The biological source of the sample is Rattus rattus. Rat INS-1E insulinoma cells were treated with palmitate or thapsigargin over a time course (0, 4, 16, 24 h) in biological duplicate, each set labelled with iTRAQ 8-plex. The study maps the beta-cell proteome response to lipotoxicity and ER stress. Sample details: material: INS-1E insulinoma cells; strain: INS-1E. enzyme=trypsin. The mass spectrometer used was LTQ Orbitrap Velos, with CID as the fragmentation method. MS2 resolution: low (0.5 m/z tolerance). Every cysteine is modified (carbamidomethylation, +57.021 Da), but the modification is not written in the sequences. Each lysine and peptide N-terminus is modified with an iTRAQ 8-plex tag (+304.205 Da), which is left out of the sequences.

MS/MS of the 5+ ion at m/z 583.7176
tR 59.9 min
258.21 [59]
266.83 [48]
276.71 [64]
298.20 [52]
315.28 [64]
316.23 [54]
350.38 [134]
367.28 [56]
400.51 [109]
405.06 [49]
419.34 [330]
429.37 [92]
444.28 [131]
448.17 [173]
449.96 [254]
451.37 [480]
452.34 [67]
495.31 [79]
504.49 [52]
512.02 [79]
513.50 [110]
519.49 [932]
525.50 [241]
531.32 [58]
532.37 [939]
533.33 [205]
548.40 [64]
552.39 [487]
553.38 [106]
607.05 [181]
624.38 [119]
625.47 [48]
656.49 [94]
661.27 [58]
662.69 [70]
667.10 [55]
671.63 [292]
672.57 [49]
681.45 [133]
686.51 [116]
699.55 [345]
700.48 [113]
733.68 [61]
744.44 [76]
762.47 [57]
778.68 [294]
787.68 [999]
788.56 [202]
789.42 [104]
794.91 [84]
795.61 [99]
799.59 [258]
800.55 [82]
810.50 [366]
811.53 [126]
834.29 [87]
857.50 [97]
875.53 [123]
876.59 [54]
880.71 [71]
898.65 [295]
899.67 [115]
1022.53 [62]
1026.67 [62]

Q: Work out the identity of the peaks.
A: 451.37 [y1 +K] | 552.39 [y2 +T] | 699.55 [y3 +F] | 350.38 [y3^2] | 787.68 [y11^2] | 419.34 [b1 +N] | 532.37 [b2 +L] | 686.51 [b4 +PG] | 799.59 [b5 +L] | 400.51 [b5^2] | 898.65 [b6 +V] | 1026.67 [b7 +Q] | 607.05 [b9^2 +EG] | 671.63 [b10^2 +E] | 681.45 [y3-H2O] | 795.61 [y4-NH3] | 778.68 [y11-H2O^2] | 504.49 [a2] | 452.34 [y1 iso1] | 533.33 [b2 iso1] | 553.38 [y2 iso1] | 700.48 [y3 iso1] | 800.55 [b5 iso1] | 899.67 [b6 iso1]

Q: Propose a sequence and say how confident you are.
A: NLPGLVQEGEPFSEEATLFTK (high, 99%)